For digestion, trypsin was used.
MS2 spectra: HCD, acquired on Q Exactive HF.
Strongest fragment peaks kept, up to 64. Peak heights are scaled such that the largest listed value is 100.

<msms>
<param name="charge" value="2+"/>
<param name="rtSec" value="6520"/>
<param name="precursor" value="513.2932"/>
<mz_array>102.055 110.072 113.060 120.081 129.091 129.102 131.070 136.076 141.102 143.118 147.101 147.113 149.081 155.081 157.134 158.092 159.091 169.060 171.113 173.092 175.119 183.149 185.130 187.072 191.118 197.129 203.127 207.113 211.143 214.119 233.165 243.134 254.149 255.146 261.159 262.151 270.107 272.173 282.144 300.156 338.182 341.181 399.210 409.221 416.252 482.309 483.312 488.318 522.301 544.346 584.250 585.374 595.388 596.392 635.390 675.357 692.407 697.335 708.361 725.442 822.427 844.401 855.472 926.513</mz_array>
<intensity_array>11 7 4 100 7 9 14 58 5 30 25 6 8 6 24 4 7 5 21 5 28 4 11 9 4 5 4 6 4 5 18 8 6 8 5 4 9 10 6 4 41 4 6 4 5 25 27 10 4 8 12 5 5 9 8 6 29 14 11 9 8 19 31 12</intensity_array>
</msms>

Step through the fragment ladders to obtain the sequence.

The precursor ion at m/z 513.2932 carries charge 2+, so its neutral mass is 1024.572 Da.

Beginning at water plus a proton (19.018), read the y ions from the C-terminus:
y1 175.119: +156.101 = R
y? 488.318: +313.199 = an open gap
y? 635.390: +147.072 = F
y? 692.407: +57.017 = G
y? 855.472: +163.065 = Y
y? 926.513: +71.041 = A
From the final y ion to the full peptide (MH+): 99.07 = V

From these steps alone: VAYGF<313.199>R.

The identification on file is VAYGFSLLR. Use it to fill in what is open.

313.199 = SLL (calculated 313.200)
The whole peptide comes to 1024.571 Da, against 1024.572 measured.

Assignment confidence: high
Annotation:
120.081,immonium F
136.076,immonium Y
855.472,y7
143.118,a2
692.407,y6
175.119,y1
171.113,b2
926.513,y8
488.318,y4
635.390,y5
158.092,y1-NH3